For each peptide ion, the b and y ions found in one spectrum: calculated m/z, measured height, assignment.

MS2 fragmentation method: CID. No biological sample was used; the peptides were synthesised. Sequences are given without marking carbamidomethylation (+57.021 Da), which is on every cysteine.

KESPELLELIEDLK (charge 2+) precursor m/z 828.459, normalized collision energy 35
258.145 (453) <b2>
260.197 (2172) <y2>
345.177 (1178) <b3>
375.224 (1279) <y3>
399.224 (211) <b7^2>
430.242 (34) <y7^2>
442.230 (110) <b4>
463.745 (94) <b8^2>
504.266 (2152) <y4>
520.287 (423) <b9^2>
543.326 (28) <y9^2>
571.272 (826) <b5>
576.829 (228) <b10^2>
607.848 (50) <y10^2>
617.350 (2372) <y5>
641.350 (141) <b11^2>
656.374 (1827) <y11^2>
684.356 (1843) <b6>
698.864 (570) <b12^2>
699.890 (855) <y12^2>
730.435 (3928) <y6>
755.406 (309) <b13^2>
764.411 (405) <y13^2>
797.440 (2749) <b7>
859.477 (4875) <y7>
926.483 (2827) <b8>
972.561 (4775) <y8>
1039.567 (2764) <b9>
1085.645 (3242) <y9>
1152.651 (3152) <b10>
1214.688 (805) <y10>
1281.694 (2277) <b11>
1311.741 (9517) <y11>
1396.721 (10000) <b12>
1398.773 (8228) <y12>
1509.805 (3137) <b13>
1527.815 (5264) <y13>

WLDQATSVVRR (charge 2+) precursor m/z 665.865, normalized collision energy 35
300.171 (406) <b2>
308.698 (197) <y5^2>
359.222 (77) <y6^2>
394.741 (234) <y7^2>
415.198 (295) <b3>
430.288 (297) <y3>
458.770 (10000) <y8^2>
516.283 (1973) <y9^2>
529.357 (295) <y4>
543.256 (477) <b4>
572.825 (429) <y10^2>
578.809 (204) <b10^2>
614.293 (419) <b5>
616.389 (851) <y5>
715.341 (190) <b6>
717.437 (832) <y6>
788.474 (272) <y7>
802.373 (55) <b7>
901.441 (217) <b8>
916.532 (161) <y8>
1000.510 (154) <b9>
1031.559 (211) <y9>
1156.611 (1846) <b10>

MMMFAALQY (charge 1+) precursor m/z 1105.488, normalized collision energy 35
310.140 (18) <y2>
394.129 (67) <b3>
423.224 (70) <y3>
494.261 (219) <y4>
541.197 (144) <b4>
565.298 (303) <y5>
612.234 (758) <b5>
683.271 (3818) <b6>
712.366 (538) <y6>
796.355 (10000) <b7>
843.407 (451) <y7>
924.414 (9419) <b8>
974.447 (98) <y8>

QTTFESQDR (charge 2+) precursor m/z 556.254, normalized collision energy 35
175.119 (409) <y1>
230.114 (786) <b2>
290.146 (1353) <y2>
331.161 (115) <b3>
391.177 (735) <y6^2>
418.204 (1670) <y3>
441.701 (1536) <y7^2>
478.230 (153) <b4>
492.225 (129) <y8^2>
505.237 (10000) <y4>
607.272 (414) <b5>
634.279 (6519) <y5>
694.304 (40) <b6>
781.348 (1935) <y6>
822.363 (180) <b7>
882.395 (2708) <y7>
937.390 (189) <b8>
983.443 (86) <y8>

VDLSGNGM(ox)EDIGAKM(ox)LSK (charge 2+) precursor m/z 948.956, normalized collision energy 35
328.187 (122) <b3>
347.229 (261) <y3>
415.219 (222) <b4>
472.240 (53) <b5>
489.768 (30) <y9^2>
494.264 (840) <y4>
554.289 (126) <y10^2>
586.283 (377) <b6>
622.359 (787) <y5>
643.305 (178) <b7>
656.318 (341) <y12^2>
693.396 (429) <y6>
702.327 (107) <b14^2>
713.339 (335) <y13^2>
741.850 (1145) <y14^2>
750.418 (2981) <y7>
775.845 (281) <b15^2>
785.366 (2045) <y15^2>
790.340 (238) <b8>
832.387 (1048) <b16^2>
841.908 (10000) <y16^2>
863.502 (4658) <y8>
875.903 (520) <b17^2>
899.422 (1095) <y17^2>
919.383 (479) <b9>
978.529 (1247) <y9>
1034.410 (2394) <b10>
1107.571 (717) <y10>
1147.494 (548) <b11>
1204.515 (160) <b12>
1254.607 (318) <y11>
1275.552 (276) <b13>
1311.628 (901) <y12>
1403.647 (373) <b14>
1425.671 (202) <y13>
1482.693 (411) <y14>
1550.682 (218) <b15>
1569.725 (190) <y15>
1663.767 (248) <b16>
1682.809 (15) <y16>
1750.799 (105) <b17>

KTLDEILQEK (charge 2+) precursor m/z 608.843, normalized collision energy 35
230.150 (545) <b2>
276.155 (917) <y2>
294.155 (54) <b5^2>
343.234 (320) <b3>
380.216 (15) <y6^2>
404.214 (1049) <y3>
407.239 (73) <b7^2>
458.261 (3879) <b4>
471.269 (240) <b8^2>
494.271 (59) <y8^2>
517.298 (2739) <y4>
535.790 (167) <b9^2>
587.304 (834) <b5>
630.382 (2313) <y5>
700.388 (1562) <b6>
759.425 (6514) <y6>
813.472 (1932) <b7>
874.452 (3682) <y7>
941.530 (1586) <b8>
987.536 (6299) <y8>
1070.573 (3376) <b9>
1088.583 (10000) <y9>

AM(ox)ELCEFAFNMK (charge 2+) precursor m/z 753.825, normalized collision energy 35
219.080 (386) <b2>
278.153 (715) <y2>
348.122 (1500) <b3>
379.189 (160) <y6^2>
392.196 (2695) <y3>
461.206 (1991) <b4>
523.725 (501) <y8^2>
539.265 (5015) <y4>
580.267 (149) <y9^2>
610.302 (4597) <y5>
621.237 (1649) <b5>
644.789 (349) <y10^2>
718.306 (1582) <y11^2>
757.370 (518) <y6>
886.413 (4351) <y7>
897.348 (2124) <b7>
968.385 (3093) <b8>
1046.443 (10000) <y8>
1115.454 (3521) <b9>
1159.527 (2556) <y9>
1229.497 (960) <b10>
1288.570 (4968) <y10>
1360.537 (1187) <b11>

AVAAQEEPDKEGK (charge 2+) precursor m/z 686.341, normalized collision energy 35
204.134 (538) <y2>
242.150 (908) <b3>
313.187 (626) <b4>
333.177 (708) <y3>
337.179 (48) <y6^2>
441.246 (637) <b5>
461.272 (2100) <y4>
466.222 (74) <y8^2>
520.256 (10) <b10^2>
530.251 (771) <y9^2>
565.770 (3901) <y10^2>
570.288 (768) <b6>
576.299 (252) <y5>
584.778 (108) <b11^2>
601.288 (10000) <y11^2>
613.288 (27) <b12^2>
650.823 (797) <y12^2>
673.352 (5557) <y6>
699.331 (1116) <b7>
796.384 (37) <b8>
802.394 (2822) <y7>
911.411 (999) <b9>
931.437 (4263) <y8>
1039.505 (296) <b10>
1059.495 (1597) <y9>
1130.532 (1287) <y10>
1168.548 (2795) <b11>
1201.570 (1392) <y11>
1225.570 (660) <b12>
1300.638 (2) <y12>

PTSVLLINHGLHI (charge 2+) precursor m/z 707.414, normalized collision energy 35
199.108 (47) <b2>
269.161 (1881) <y2>
286.140 (331) <b3>
345.688 (112) <y6^2>
382.245 (361) <y3>
385.208 (1003) <b4>
402.230 (104) <y7^2>
439.266 (1263) <y4>
458.772 (231) <y8^2>
488.285 (70) <b9^2>
498.292 (1464) <b5>
515.314 (466) <y9^2>
564.848 (335) <y10^2>
573.338 (245) <b11^2>
576.325 (3159) <y5>
608.364 (2529) <y11^2>
611.376 (3411) <b6>
641.867 (10000) <b12^2>
658.888 (1360) <y12^2>
690.368 (5952) <y6>
724.460 (716) <b7>
803.452 (6143) <y7>
838.503 (290) <b8>
916.536 (5874) <y8>
975.562 (1249) <b9>
1029.620 (3574) <y9>
1032.584 (495) <b10>
1128.689 (775) <y10>
1145.668 (4971) <b11>
1215.721 (801) <y11>
1282.727 (93) <b12>
1316.769 (142) <y12>

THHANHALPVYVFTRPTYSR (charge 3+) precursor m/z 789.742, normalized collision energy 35
224.109 (12) <b4^2>
239.114 (523) <b2>
262.151 (20) <y2>
312.161 (83) <y5^2>
376.173 (736) <b3>
385.178 (41) <b7^2>
390.212 (66) <y6^2>
425.214 (24) <y3>
447.210 (242) <b4>
490.246 (68) <b9^2>
514.270 (125) <y8^2>
526.262 (33) <y4>
561.253 (497) <b5>
563.804 (148) <y9^2>
621.312 (226) <b11^2>
623.315 (620) <y5>
645.336 (268) <y10^2>
670.847 (410) <b12^2>
698.312 (735) <b6>
743.396 (2087) <y12^2>
744.381 (836) <b13^2>
769.349 (1070) <b7>
779.416 (250) <y6>
799.938 (1672) <y13^2>
835.457 (3574) <y14^2>
872.955 (279) <b15^2>
882.433 (690) <b8>
903.986 (4511) <y15^2>
961.008 (6094) <y16^2>
996.526 (10000) <y17^2>
1027.532 (274) <y8>
1053.537 (108) <b18^2>
1065.056 (8900) <y18^2>
1078.554 (51) <b10>
1097.053 (140) <b19^2>
1126.600 (46) <y9>
1133.585 (57) <y19^2>
1241.617 (42) <b11>
1289.664 (13) <y10>
1340.686 (26) <b12>
1487.754 (8) <b13>
1588.802 (9) <b14>
1598.869 (5) <y13>

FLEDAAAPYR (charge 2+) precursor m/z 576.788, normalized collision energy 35
175.119 (251) <y1>
261.160 (2981) <b2>
289.158 (113) <y5^2>
324.677 (41) <y6^2>
338.182 (229) <y2>
390.202 (1169) <b3>
435.235 (9971) <y3>
446.712 (515) <y8^2>
503.254 (197) <y9^2>
505.229 (1617) <b4>
506.272 (10000) <y4>
647.304 (4897) <b6>
648.346 (3718) <y6>
718.341 (5610) <b7>
763.373 (4153) <y7>
815.393 (124) <b8>
892.416 (8223) <y8>
978.457 (244) <b9>
1005.500 (306) <y9>

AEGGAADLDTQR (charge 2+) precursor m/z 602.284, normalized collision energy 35
175.119 (117) <y1>
201.087 (1042) <b2>
258.108 (708) <b3>
303.178 (536) <y2>
315.130 (509) <b4>
374.185 (24) <y6^2>
386.167 (1588) <b5>
404.225 (2500) <y3>
409.704 (166) <y7^2>
445.222 (288) <y8^2>
457.204 (1781) <b6>
473.733 (166) <y9^2>
502.244 (7065) <y10^2>
519.252 (4902) <y4>
566.765 (727) <y11^2>
572.231 (2751) <b7>
632.336 (4370) <y5>
685.315 (1637) <b8>
747.363 (9492) <y6>
800.342 (1680) <b9>
818.400 (10000) <y7>
889.437 (1945) <y8>
901.390 (310) <b10>
946.459 (1247) <y9>
1003.480 (5879) <y10>
1029.448 (476) <b11>
1132.523 (13) <y11>

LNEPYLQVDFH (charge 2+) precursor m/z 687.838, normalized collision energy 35
228.134 (1354) <b2>
303.145 (586) <y2>
323.153 (29) <y5^2>
357.177 (2791) <b3>
418.172 (1974) <y3>
454.230 (127) <b4>
461.227 (273) <y7^2>
509.753 (1162) <y8^2>
517.241 (1987) <y4>
574.275 (1318) <y9^2>
617.293 (581) <b5>
631.296 (717) <y10^2>
645.299 (2118) <y5>
730.377 (812) <b6>
758.383 (1312) <y6>
858.436 (895) <b7>
921.446 (771) <y7>
957.504 (959) <b8>
1018.499 (10000) <y8>
1072.531 (440) <b9>
1147.542 (1439) <y9>
1219.599 (277) <b10>
1261.585 (45) <y10>